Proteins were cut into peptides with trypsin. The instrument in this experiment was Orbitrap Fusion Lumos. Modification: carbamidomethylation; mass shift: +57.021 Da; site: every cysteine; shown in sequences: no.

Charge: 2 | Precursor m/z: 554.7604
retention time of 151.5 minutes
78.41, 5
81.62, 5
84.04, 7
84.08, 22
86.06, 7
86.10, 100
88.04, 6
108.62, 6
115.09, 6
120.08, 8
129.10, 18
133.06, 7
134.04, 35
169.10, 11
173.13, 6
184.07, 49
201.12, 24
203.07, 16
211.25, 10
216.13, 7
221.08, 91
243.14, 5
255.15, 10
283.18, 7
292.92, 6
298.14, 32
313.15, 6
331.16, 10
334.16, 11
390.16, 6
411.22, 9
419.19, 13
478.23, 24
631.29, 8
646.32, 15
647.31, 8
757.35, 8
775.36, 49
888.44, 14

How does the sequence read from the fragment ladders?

The precursor, m/z 554.7604 with charge state 2+, has neutral mass 1107.506 Da.

y series (read from the C-terminus; start 19.018, water plus a proton):
y1 134.04: +115.02 = D
y2 221.08: +87.04 = S
y3 334.16: +113.08 = L/I
y(n) 631.29: +297.13 = an unread stretch
MH+ minus the last y ion: 477.22 = an unread stretch

We read the b series from the N-terminus, starting from a proton (1.007):
b2 216.13: +215.12 = a gap (could be K + S, in either order)
b3 331.16: +115.03 = D
b4 478.23: +147.07 = F
b6 646.32: +168.09 = a gap (could be A + P, in either order)
b7 775.36: +129.04 = E
b8 888.44: +113.08 = L/I
Last b -> MH+ - H2O (whole peptide): 202.06 = a gap (could be A + M, or D + S, in either order)

What the steps support is {215.12}DF{168.09}ELSD; they leave the rest open. Each L may be isoleucine.

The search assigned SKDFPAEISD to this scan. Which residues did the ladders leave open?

215.12 = SK (calculated 215.127)
168.09 = PA (calculated 168.090)
The peptide's calculated mass is 1107.508 Da.

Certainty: confident
Fragment assignments: {"immonium E-H2O": 84.04, "immonium K-NH3": 84.08, "immonium L/I": 86.10, "immonium D": 88.04, "immonium F": 120.08, "y1": 134.04, "int. PA": 169.10, "int. IS-CO": 173.13, "int. IS": 201.12, "y2-H2O": 203.07, "b2": 216.13, "y2": 221.08, "int. PAE": 298.14, "b3-H2O": 313.15, "b3": 331.16, "y3": 334.16, "int. PAEI": 411.22, "b4": 478.23, "y6": 631.29, "b6": 646.32, "b7-H2O": 757.35, "b7": 775.36, "b8": 888.44}